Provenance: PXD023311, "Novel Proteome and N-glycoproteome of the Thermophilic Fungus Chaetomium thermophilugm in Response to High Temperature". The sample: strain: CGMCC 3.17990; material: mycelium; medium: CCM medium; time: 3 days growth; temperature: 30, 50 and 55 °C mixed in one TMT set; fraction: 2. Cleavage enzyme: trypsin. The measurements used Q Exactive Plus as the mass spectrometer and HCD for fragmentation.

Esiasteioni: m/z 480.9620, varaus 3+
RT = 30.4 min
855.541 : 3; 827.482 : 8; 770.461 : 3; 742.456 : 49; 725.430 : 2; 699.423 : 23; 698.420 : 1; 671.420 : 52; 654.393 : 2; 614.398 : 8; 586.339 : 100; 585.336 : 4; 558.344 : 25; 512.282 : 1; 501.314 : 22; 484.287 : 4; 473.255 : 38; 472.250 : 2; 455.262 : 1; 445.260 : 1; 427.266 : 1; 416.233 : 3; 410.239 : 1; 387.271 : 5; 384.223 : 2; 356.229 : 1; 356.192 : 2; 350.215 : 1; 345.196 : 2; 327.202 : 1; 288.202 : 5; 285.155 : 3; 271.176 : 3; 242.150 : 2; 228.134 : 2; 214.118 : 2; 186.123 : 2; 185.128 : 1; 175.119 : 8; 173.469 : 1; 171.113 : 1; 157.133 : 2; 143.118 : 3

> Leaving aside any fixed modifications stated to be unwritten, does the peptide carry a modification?
Yes: a TMT 6/10/11-plex tag on the N-terminus.

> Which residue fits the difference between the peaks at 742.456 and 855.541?
Spacing 113.085 -> leucine or isoleucine (L/I), residue mass 113.084.

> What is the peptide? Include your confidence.
[TMT6plex]-DAGLIAGLNVLR
Match probability: 99%

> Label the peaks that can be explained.
586.339 b4, 671.420 y6, 742.456 y7, 473.255 b3, 558.344 a4, 699.423 b5, 501.314 y4, 614.398 y5, 175.119 y1, 827.482 b7, 387.271 y3, 288.202 y2, 484.287 y4-NH3, 143.118 internal GL-CO, 855.541 y8, 285.155 internal GLN, 770.461 b6, 416.233 b2, 271.176 y2-NH3, 345.196 b1, 654.393 y6-NH3, 725.430 y7-NH3, 384.223 internal GLNV, 356.192 internal AGLN, 214.118 internal NV, 242.150 internal AGL, 228.134 internal LN, 186.123 internal NV-CO, 157.133 internal IA-CO, 171.113 internal GL, 327.202 internal LNV, 445.260 a3, 185.128 internal IA

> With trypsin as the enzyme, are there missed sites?
No site was missed.